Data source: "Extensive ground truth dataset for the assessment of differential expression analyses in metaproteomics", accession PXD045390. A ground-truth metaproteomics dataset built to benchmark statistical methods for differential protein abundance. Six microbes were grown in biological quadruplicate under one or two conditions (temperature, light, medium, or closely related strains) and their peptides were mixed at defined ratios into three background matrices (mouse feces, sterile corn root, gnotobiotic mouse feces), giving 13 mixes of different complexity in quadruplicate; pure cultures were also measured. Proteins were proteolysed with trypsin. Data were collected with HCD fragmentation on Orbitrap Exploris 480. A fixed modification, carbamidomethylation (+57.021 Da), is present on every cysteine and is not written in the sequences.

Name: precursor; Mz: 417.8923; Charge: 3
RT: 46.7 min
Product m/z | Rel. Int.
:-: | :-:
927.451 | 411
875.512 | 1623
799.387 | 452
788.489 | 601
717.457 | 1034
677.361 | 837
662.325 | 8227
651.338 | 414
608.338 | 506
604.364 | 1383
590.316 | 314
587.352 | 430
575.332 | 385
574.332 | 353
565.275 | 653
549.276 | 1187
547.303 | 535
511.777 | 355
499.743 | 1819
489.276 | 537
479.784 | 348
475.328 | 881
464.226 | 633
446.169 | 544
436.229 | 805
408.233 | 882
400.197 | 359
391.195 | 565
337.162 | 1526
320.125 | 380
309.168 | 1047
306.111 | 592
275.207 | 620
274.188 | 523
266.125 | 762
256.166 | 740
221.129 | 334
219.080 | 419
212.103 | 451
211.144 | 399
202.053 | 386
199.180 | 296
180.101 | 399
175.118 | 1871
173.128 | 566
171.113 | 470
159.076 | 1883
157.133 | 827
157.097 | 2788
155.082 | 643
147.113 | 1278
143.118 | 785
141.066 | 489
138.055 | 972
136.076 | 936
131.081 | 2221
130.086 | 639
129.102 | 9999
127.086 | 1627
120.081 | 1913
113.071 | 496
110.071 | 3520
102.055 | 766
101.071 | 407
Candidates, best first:
1) ASAM(ox)SAIESIKK (firm, 99%)
Formula: C52H94N14O19S | Mass error: +0.8 ppm | Explained intensity: 37% | Bond coverage: 9 of 11 | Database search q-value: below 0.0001 | Precursor neutral mass: 1250.655 Da | Residues whose order the peaks leave open: A1-S2, S9-I10
Fragment matches: 147.113 (y1) | 275.207 (y2) | 475.328 (y4) | 604.364 (y5) | 717.457 (y6) | 788.489 (y7) | 875.512 (y8) | 511.777 (y9++) | 547.303 (y10++) | 159.076 (b2) | 129.102 (y1-H2O) | 130.086 (y1-NH3) | 479.784 (y9-CH4SO++) | 141.066 (b2-H2O) | 212.103 (b3-H2O) | 446.169 (b5-H2O) | 131.081 (a2) | 306.111 (internal-SAM(ox)) | 102.055 (imm(E))
Looks chimeric with: GVVAGAHPGFADR/3 at m/z 418.55, with 157.097 (b2) | 175.118 (y1) | 256.166 (b3) | 565.275 (y5) | 662.325 (y6) | 799.387 (y7)